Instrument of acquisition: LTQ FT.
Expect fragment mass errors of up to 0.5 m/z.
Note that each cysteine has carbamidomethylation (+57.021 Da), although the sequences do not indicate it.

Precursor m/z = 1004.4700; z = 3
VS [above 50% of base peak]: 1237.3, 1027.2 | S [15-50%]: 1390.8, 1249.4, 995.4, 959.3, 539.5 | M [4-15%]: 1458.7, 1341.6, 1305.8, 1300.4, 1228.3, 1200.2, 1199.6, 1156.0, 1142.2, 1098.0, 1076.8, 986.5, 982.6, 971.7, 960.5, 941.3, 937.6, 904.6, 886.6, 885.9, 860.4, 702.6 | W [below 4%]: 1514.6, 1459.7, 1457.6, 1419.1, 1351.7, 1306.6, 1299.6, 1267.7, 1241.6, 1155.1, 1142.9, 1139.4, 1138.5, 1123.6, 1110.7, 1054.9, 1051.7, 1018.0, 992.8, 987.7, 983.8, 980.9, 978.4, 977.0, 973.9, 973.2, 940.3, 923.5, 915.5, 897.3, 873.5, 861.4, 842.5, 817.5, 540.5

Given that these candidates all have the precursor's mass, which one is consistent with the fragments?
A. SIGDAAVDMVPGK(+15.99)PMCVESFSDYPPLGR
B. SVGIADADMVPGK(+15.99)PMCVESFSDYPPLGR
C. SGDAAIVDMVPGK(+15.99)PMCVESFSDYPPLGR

Choice C, SGDAAIVDMVPGK(+15.99)PMCVESFSDYPPLGR.

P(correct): 0.99
Marked peaks:
y5: 539.5
y5+i: 540.5
y6: 702.6
y7: 817.5
b9-H2O: 842.5
b9: 860.4
b9+i: 861.4
y8-H2O: 886.6
y8: 904.6
b18²⁺: 937.6
b10: 959.3
b10+i: 960.5
y18²⁺: 1027.2
y9: 1051.7
y19²⁺: 1076.8
y20²⁺: 1142.2
y21²⁺: 1199.6
b23-H2O²⁺: 1228.3
b23²⁺: 1237.3
y22²⁺: 1249.4
y11: 1267.7
y23²⁺: 1305.8
b26²⁺: 1390.8